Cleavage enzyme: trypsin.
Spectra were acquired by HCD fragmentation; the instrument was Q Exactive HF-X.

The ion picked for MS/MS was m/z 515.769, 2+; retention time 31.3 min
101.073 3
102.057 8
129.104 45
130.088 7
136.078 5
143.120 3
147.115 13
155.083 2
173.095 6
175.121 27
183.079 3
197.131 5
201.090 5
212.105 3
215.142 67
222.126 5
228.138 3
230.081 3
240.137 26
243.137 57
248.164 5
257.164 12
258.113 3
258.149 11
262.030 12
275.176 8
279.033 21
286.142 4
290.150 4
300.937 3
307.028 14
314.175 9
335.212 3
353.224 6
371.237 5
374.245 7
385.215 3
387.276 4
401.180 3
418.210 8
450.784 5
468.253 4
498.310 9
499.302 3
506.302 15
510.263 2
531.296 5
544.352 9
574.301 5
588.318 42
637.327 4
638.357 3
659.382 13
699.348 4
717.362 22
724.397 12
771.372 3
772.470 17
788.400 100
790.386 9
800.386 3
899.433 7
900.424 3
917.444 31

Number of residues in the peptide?
Length: 9 residues.

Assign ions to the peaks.
175.121: y1 +R
290.150: y2 +D
418.210: y3 +Q
531.296: y4 +L
588.318: y5 +G
717.362: y6 +E
788.400: y7 +A
917.444: y8 +E
243.137: b2 +IE
314.175: b3 +A
401.180: y3-NH3
699.348: y6-H2O
771.372: y7-NH3
899.433: y8-H2O
900.424: y8-NH3
215.142: a2
173.095: internal-EA-CO
183.079: internal-EA-H2O
201.090: internal-EA
258.113: internal-AEG
101.073: imm. Q
102.057: imm. E

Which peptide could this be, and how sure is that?
  IEAEGLQDR, probability 0.99

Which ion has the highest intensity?
m/z 788.400: y7, the last 7 residues (AEGLQDR), charge 1+.

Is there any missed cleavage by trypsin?
Zero.